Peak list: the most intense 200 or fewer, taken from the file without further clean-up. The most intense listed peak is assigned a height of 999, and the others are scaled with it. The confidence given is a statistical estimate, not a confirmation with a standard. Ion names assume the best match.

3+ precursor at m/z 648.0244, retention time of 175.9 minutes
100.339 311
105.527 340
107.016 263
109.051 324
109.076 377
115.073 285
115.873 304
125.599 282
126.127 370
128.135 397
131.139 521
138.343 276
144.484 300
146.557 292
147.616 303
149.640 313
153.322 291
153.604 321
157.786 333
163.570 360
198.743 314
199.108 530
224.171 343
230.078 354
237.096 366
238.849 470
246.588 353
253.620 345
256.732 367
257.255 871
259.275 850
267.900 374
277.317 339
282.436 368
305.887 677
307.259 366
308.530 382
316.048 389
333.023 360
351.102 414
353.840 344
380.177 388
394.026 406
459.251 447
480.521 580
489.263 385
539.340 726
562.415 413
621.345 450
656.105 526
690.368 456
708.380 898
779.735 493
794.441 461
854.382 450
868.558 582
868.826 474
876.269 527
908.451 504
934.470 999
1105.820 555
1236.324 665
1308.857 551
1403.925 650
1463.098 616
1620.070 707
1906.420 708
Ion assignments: reporter at 126.127, reporter at 128.135, reporter at 131.139, y2 at 539.340, b3 at 621.345, b4-H2O at 690.368, b4 at 708.380, b6 at 934.470
Sequence: [+229.1629]-DYLSPEALGDLYK[+229.1629]
Confidence: 90%
Molecular formula: C84[13C]8H142N16[15N]2O27 | Calculated monoisotopic mass: 1941.0501 Da | Error: +0.7 ppm | Share of listed intensity explained: 16% | Protein: Enolase (MGAL_10B057605, A0A8B6DQL6) | Organism: Mytilus galloprovincialis | Measured neutral mass: 1941.051 Da

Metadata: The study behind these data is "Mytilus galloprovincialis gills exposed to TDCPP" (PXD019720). Sample source (organism): Mytilus galloprovincialis. Conditions of this sample: run type: fraction series; material: gills; mixed conditions: control, solvent control (acetone) and TDCPP 10 µg/L at 7 and 28 days; extract: high pH reversed-phase peptide fraction; fraction: fraction 4. Protein digestion was performed with trypsin. Acquired on LTQ Orbitrap Elite.